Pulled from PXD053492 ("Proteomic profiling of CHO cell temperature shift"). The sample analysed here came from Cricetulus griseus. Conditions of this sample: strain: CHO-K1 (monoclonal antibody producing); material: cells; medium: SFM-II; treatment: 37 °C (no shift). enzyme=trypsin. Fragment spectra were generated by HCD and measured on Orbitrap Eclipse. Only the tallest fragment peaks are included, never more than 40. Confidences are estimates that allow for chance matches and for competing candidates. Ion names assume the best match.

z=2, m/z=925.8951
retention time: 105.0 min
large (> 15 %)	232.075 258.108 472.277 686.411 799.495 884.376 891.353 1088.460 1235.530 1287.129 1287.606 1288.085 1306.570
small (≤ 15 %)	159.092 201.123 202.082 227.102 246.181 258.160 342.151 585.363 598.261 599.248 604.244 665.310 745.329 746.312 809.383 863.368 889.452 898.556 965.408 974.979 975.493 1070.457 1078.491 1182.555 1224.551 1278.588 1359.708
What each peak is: 342.151 (y2), 604.244 (y4), 1088.460 (y8), 1235.530 (y9), 1306.570 (y10), 202.082 (b2), 1070.457 (y8-18), 598.261 (b7-18), 599.248 (b7-17), 745.329 (b8-18), 746.312 (b8-17), 159.092 (imm(W))
Match: SNTGGQAFPQC[+57.0215]VFDHW
Probability correct: 90%
Chemical formula: C82H111N23O25S
Error: -4.6 ppm
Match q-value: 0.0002
Precursor neutral mass: 1849.776 Da
Residues the ladder does not order: S1-N2, T3-Q6, P9-V12, F13-D14, H15-W16